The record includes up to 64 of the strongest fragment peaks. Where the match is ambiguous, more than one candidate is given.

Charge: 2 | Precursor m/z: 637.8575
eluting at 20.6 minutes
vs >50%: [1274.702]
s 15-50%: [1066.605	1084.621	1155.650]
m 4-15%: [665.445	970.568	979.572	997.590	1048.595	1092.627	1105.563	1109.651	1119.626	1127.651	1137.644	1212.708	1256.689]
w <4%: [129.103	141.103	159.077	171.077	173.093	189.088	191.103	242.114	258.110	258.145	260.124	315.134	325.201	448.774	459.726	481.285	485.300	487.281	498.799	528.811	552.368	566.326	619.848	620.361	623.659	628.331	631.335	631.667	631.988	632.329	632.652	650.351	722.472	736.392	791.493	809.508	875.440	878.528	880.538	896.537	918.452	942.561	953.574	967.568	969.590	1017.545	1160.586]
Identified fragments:
  141.10 a2
  173.09 y2-H2O
  191.10 y2
  258.15 internal-LGS
  260.12 y3-H2O
  325.20 b3
  448.77 b9(2+)
  552.37 b5
  665.45 b6
  722.47 b7
  791.49 b8-H2O
  809.51 b8
  878.53 b9-H2O
  896.54 b9
  969.59 a10
  979.57 b10-H2O
  997.59 b10
  1066.61 b11-H2O
  1084.62 b11
  1137.64 b12-H2O
  1155.65 b12
Peptide call: APRKVLGSSTSAT
Certainty: 0.99
PTMs: none | Monoisotopic mass: 1273.6990 Da | Precursor error: +1.1 ppm | Matched intensity: 36% | Protein match: PCNA-associated factor (PCLAF, Q15004) | Species: Homo sapiens | Measured neutral mass: 1273.700 Da

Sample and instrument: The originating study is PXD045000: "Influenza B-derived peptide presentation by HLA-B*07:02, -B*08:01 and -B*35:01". organism=Homo sapiens. Conditions of this sample: strain: C1R.B*07:02; material: B-lymphoblastoid cells; genotype: transfected with HLA-B*07:02; treatment: uninfected; extract: HLA class I peptides immunopurified with W6/32 antibody; fraction: pool 6. A protease was not used on the sample before the peptides were measured. The peptides were measured on Q Exactive.